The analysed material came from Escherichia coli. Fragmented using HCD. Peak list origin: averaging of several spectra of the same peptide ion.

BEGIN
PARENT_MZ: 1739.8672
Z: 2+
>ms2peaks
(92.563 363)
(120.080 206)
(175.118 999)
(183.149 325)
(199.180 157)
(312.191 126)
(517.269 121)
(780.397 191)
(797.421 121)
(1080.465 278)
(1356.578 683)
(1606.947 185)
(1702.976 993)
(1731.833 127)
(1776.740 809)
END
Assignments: 120.080 is imm. F | 175.118 is y1 | 199.180 is a2 | 312.191 is int(PIT) | 517.269 is y4 | 1080.465 is y10 | 1356.578 is y12 | 1702.976 is b15 | 1776.740 is y16
Putative peptide: LIPITSQNRIPLLQN[+0.9840]GTFDFECGSTTNNVER 60%